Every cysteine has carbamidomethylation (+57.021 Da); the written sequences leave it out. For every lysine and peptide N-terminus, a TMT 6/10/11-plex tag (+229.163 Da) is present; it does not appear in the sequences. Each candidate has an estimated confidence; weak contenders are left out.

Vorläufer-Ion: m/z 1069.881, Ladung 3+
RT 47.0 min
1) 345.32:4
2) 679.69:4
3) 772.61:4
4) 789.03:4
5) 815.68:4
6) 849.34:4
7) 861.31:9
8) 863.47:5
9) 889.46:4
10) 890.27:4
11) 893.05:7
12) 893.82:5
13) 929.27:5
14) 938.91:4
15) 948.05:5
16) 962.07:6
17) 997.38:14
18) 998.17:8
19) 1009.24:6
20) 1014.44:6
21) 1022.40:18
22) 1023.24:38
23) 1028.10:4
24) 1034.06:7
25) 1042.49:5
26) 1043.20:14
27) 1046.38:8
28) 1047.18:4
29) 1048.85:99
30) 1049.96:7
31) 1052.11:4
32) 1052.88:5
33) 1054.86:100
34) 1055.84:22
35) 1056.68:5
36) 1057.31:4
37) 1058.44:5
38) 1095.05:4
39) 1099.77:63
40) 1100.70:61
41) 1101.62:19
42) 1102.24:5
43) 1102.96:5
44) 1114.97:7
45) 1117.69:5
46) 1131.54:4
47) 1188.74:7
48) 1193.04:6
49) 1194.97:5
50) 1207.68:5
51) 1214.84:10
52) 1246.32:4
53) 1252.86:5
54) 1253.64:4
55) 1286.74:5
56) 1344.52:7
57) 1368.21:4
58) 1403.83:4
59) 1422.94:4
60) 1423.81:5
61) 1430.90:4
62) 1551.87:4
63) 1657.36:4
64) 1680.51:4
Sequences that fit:
* DLMLM[+15.9949]SHLQDNIQHADPPVQILYNR isolated at M+1, probability 0.50
* DLMLM[+15.9949]SHLQDNIQHADPPVQILYN[+0.9840]R, probability 0.10
* DLMLM[+15.9949]SHLQ[+0.9840]DNIQHADPPVQILYNR, probability 0.05
Observed mass: 3206.621 Da (M+1 peak)
Assigned peaks, taking the likeliest candidate:
b1 345.32
b11++ 772.61
b5 849.34
y15++ 889.46
b13++ 893.05
b15++ 997.38
b16++ 1054.86
y9 1099.77
b17++ 1102.96
y10 1214.84

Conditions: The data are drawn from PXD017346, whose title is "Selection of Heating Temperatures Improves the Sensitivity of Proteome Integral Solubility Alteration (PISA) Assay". The sample under study is from Homo sapiens. Sample details: material: cell line lysate. Digestion was done with trypsin. How were the spectra acquired? On Orbitrap Fusion, using CID. Low-resolution MS/MS; allow 0.5 m/z on fragment masses.